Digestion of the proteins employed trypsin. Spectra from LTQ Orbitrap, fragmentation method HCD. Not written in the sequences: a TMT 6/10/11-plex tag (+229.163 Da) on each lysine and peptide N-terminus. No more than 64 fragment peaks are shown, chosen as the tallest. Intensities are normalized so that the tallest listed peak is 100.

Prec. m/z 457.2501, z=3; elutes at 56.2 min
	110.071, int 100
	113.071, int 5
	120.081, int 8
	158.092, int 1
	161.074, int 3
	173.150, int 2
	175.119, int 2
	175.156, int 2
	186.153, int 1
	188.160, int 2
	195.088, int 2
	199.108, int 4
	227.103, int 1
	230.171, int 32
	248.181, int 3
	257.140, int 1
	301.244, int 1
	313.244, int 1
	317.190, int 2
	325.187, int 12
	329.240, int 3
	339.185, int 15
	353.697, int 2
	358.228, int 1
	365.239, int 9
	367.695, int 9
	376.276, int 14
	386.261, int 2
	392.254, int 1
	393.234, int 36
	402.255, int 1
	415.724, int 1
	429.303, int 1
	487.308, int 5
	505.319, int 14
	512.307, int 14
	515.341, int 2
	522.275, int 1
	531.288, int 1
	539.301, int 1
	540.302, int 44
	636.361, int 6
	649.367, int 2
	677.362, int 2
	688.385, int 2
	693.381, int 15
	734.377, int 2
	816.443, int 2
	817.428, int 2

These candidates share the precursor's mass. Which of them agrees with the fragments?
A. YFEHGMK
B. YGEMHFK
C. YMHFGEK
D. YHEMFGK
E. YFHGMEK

Chosen: E (YFHGMEK).

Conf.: 99%
Peak labels: 376.276 -> y1, 505.319 -> y2, 636.361 -> y3, 693.381 -> y4, 415.724 -> y5++, 393.234 -> b1, 540.302 -> b2, 677.362 -> b3, 339.185 -> b3++, 734.377 -> b4, 367.695 -> b4++, 487.308 -> y2-H2O, 365.239 -> a1, 512.307 -> a2, 649.367 -> a3, 195.088 -> int HG, 110.071 -> H immonium, 120.081 -> F immonium, 230.171 -> tag ion